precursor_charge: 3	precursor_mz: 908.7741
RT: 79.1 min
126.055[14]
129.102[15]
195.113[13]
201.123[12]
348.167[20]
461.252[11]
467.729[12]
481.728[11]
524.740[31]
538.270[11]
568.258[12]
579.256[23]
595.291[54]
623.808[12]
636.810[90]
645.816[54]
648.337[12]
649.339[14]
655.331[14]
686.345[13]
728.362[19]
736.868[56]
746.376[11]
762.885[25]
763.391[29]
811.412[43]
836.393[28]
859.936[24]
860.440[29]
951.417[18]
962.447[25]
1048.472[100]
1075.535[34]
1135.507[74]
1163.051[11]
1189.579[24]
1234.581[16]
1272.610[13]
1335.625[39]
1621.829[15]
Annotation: 1048.472 -> y11, 636.810 -> b12-H2O^2, 1135.507 -> y12, 736.868 -> b14-H2O^2, 595.291 -> b11^2, 645.816 -> b12^2, 1335.625 -> y14, 1075.535 -> b10, 524.740 -> y11^2, 836.393 -> y9, 962.447 -> b9, 1189.579 -> b11, 579.256 -> y6, 348.167 -> b3, 951.417 -> y10, 1234.581 -> y13, 129.102 -> y1-H2O, 655.331 -> b6, 686.345 -> b13-H2O^2, 1272.610 -> b12-H2O, 568.258 -> y12^2, 201.123 -> internal-TV, 461.252 -> b4, 481.728 -> b9^2, 538.270 -> b10^2
Assignment: IN[Ammonia-loss]HLGHSGYLNTVTVSPDGSLC[Carbamidomethyl]ASGGK, moderate
Precursor neutral mass: 2723.300 Da

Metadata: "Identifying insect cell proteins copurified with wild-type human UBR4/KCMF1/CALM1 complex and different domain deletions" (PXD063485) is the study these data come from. Derived from Trichoplusia ni. Recorded for this sample: strain: High Five cells; material: purified recombinant human UBR4/KCMF1/CALM1 complex with copurified insect proteins; extract: HisTrap affinity and size-exclusion purification. Enzymatic digestion was performed using trypsin. Note that the data were acquired on Orbitrap Exploris 480 with HCD fragmentation.